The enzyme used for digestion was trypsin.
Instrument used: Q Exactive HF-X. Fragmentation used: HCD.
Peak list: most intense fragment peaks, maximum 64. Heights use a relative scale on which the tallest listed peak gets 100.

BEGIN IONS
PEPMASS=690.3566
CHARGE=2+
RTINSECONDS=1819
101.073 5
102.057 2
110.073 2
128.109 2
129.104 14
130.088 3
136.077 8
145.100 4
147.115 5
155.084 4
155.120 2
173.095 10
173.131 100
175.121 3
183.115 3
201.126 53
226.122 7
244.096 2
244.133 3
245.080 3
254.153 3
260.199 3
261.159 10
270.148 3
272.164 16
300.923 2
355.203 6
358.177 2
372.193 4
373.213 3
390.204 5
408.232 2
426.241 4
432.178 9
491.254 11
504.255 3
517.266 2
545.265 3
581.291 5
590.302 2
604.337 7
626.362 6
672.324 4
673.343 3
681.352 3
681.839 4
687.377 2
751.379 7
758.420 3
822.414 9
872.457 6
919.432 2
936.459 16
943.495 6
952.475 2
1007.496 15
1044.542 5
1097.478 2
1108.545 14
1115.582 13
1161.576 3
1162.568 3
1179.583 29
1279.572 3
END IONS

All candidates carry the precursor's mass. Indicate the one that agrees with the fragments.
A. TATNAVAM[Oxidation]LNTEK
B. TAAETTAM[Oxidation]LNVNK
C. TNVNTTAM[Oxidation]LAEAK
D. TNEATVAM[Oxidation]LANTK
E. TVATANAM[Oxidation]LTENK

TVATANAM[Oxidation]LTENK, candidate E. Ion matches (b and y): 6 for A, 5 for B, 1 for C, 1 for D and 15 for E.

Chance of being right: 99%
Explained peaks: 102.057 is imm E; 129.104 is y1-H2O; 130.088 is y1-NH3; 145.100 is internal AT-CO; 147.115 is y1; 155.084 is internal AT-H2O; 173.095 is internal AT; 173.131 is a2; 183.115 is b2-H2O; 201.126 is b2; 244.096 is internal EN; 244.133 is y2-NH3; 254.153 is b3-H2O; 261.159 is y2; 272.164 is b3; 355.203 is b4-H2O; 358.177 is internal ATAN; 372.193 is y3-H2O; 373.213 is b4; 390.204 is y3; 426.241 is b5-H2O; 491.254 is y4; 504.255 is y9^2+; 581.291 is y11-H2O^2+; 590.302 is y11^2+; 604.337 is y5; 681.352 is precursor-H2O^2+; 681.839 is precursor-NH3^2+; 687.377 is y6-CH4SO; 751.379 is y6; 758.420 is y7-CH4SO; 822.414 is y7; 872.457 is y8-CH4SO; 919.432 is y8-NH3; 936.459 is y8; 943.495 is y9-CH4SO; 1007.496 is y9; 1044.542 is y10-CH4SO; 1108.545 is y10; 1115.582 is y11-CH4SO; 1161.576 is y11-H2O; 1162.568 is y11-NH3; 1179.583 is y11